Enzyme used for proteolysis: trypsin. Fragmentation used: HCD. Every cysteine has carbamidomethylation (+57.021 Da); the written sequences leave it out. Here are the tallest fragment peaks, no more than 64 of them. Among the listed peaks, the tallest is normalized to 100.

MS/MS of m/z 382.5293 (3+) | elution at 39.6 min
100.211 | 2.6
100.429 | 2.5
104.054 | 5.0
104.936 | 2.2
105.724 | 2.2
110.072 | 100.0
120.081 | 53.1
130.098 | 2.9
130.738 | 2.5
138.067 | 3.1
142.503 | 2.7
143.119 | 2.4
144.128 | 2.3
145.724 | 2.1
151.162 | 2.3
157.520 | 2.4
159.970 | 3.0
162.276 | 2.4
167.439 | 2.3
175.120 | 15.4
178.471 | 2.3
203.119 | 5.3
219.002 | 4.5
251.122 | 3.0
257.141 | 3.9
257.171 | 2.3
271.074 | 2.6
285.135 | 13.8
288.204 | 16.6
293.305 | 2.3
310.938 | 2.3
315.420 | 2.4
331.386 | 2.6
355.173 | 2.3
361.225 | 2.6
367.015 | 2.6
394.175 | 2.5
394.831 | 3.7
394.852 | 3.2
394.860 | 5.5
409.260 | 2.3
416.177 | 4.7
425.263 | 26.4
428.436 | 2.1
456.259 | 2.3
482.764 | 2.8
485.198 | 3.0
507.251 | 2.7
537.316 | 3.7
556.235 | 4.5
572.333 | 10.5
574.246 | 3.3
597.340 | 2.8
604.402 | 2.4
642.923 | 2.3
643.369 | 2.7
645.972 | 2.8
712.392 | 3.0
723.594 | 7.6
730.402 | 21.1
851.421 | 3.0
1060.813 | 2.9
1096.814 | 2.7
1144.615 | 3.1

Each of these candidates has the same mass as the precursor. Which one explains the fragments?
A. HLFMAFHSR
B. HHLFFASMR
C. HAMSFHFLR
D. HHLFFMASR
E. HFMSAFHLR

The answer is HFMSAFHLR, option E. How many b and y ions match? 1 for A, 2 for B, 4 for C, 2 for D and 9 for E.

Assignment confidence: confident
Peak assignments: 175.120: y(1) +R, 288.204: y(2) +L, 425.263: y(3) +H, 572.333: y(4) +F, 643.369: y(5) +A, 730.402: y(6) +S, 285.135: b(2) +HF, 416.177: b(3) +M, 574.246: b(5) +SA, 712.392: y(6)-H2O, 485.198: b(4)-H2O, 556.235: b(5)-H2O, 257.141: a(2), 104.054: imm M, 110.072: imm H, 120.081: imm F